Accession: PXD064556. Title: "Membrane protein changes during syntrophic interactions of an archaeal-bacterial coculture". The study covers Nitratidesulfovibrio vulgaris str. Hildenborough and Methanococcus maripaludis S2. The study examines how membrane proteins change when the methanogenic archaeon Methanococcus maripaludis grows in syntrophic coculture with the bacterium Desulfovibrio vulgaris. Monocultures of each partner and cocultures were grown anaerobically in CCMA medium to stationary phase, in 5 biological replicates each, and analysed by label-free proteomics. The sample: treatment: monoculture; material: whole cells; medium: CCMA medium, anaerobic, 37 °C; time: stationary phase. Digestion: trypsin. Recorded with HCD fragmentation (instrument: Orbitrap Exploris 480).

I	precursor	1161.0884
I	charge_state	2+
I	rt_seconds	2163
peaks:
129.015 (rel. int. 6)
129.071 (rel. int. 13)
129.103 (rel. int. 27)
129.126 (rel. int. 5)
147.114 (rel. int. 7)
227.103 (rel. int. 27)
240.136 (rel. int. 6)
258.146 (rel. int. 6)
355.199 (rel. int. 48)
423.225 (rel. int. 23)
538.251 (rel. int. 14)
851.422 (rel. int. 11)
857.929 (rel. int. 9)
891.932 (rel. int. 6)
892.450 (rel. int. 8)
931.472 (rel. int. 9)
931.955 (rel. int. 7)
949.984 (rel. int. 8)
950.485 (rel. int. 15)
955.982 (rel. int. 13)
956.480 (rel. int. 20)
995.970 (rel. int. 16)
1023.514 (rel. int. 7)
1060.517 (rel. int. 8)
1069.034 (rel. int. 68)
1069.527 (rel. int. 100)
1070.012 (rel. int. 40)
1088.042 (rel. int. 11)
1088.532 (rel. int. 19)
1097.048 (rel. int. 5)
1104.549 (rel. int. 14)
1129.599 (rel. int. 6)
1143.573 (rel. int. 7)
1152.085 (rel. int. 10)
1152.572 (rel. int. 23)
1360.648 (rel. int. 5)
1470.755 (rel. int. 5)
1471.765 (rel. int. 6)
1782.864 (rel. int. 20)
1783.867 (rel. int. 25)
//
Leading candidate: IAPEKPMVFRWDEALDFEK
Confidence: 99%
Next best: none found
Mods: none
Precursor mass error: +2.6 ppm
From protein: Arginine--tRNA ligase (argS, Q6LYG5)
Location: 427-445
Taxon: Methanococcus maripaludis
Fragment ions: {"y17++ 13C": 1069.527, "y17++": 1069.034, "internal PEK": 355.199, "y1-H2O": 129.103, "y14 13C": 1783.867, "precursor-NH3++": 1152.572, "y3": 423.225, "y14": 1782.864, "y15++ 13C": 956.480, "b16++ 13C": 950.485, "y18++": 1104.549, "y4": 538.251, "y15++": 955.982, "b18++": 1088.042, "y7": 851.422, "precursor-H2O++": 1152.085, "y17-NH3++": 1060.517, "b16++": 949.984, "b17++": 1023.514, "y1": 147.114, "y2-H2O": 258.146, "y14++": 891.932, "b12 13C": 1471.765, "b12": 1470.755}